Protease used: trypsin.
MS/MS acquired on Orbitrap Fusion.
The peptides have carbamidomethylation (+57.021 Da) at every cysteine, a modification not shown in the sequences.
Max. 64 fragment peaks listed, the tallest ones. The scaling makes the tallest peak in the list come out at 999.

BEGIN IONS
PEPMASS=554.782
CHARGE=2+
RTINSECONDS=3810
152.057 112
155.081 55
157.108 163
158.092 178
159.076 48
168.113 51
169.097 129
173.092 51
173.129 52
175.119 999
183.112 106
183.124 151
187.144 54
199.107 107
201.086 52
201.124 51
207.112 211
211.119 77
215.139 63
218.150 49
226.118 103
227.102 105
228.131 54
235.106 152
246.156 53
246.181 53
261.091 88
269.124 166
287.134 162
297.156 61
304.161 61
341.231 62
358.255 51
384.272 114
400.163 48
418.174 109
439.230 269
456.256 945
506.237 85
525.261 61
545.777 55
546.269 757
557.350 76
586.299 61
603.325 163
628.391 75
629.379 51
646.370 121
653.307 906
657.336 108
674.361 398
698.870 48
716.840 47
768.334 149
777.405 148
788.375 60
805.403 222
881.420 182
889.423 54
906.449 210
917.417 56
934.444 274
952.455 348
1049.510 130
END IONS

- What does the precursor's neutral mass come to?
  The neutral mass is 1107.549 Da, from (m/z − 1.00728) × 2.

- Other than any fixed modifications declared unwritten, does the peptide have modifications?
  None.

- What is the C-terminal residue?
  R (arginine).

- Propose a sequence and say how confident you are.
  RALDFAMER - firm, 99%

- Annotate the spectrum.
  157.108 is y(1)-H2O, 158.092 is y(1)-NH3, 175.119 is y(1), 211.119 is b(2)-NH3, 261.091 is internal ME, 287.134 is y(2)-NH3, 304.161 is y(2), 341.231 is b(3), 418.174 is y(3)-NH3, 439.230 is b(4)-NH3, 456.256 is b(4), 506.237 is y(4), 545.777 is precursor-H2O++, 546.269 is precursor-NH3++, 586.299 is b(5)-NH3, 603.325 is b(5), 646.370 is a(6), 653.307 is y(5), 657.336 is b(6)-NH3, 674.361 is b(6), 768.334 is y(6), 777.405 is a(7), 788.375 is b(7)-NH3, 805.403 is b(7), 881.420 is y(7), 906.449 is a(8), 917.417 is b(8)-NH3, 934.444 is b(8), 952.455 is y(8)